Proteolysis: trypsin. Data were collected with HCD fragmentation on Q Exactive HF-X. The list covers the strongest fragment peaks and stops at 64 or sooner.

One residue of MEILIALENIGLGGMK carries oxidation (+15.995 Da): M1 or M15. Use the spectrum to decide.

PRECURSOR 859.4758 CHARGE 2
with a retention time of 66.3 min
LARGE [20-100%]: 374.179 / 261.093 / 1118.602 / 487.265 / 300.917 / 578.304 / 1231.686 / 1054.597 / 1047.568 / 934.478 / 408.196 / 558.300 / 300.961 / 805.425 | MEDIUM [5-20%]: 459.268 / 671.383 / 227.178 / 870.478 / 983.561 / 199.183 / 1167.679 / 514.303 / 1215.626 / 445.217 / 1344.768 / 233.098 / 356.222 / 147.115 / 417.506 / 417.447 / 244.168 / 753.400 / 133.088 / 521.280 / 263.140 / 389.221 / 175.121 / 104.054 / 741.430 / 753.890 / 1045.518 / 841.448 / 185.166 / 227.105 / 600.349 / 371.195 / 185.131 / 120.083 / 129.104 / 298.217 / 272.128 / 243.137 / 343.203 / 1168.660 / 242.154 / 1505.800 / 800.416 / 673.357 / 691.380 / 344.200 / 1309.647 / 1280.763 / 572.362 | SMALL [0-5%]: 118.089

b2 at 261.093, b3 at 374.179 and y11 at 1118.602 can be explained by M15 but not by M1. Position of the modification: M15. Written out: MEILIALENIGLGGM(ox)K.

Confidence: confident, 99%
Explained peaks: 104.054: immonium M, 129.104: y1-18, 147.115: y1, 185.131: int. IA, 199.183: int. IL-28, 227.178: int. IL, 233.098: a2, 243.137: int. EI, 261.093: b2, 298.217: int. LIA, 356.222: int. EIL, 374.179: b3, 408.196: y4, 459.268: a4, 487.265: b4, 514.303: y6-64, 521.280: y5, 578.304: y6, 600.349: b5, 671.383: b6, 741.430: y8-64, 805.425: y8, 870.478: y9-64, 934.478: y9, 983.561: y10-64, 1047.568: y10, 1054.597: y11-64, 1118.602: y11, 1231.686: y12, 1344.768: y13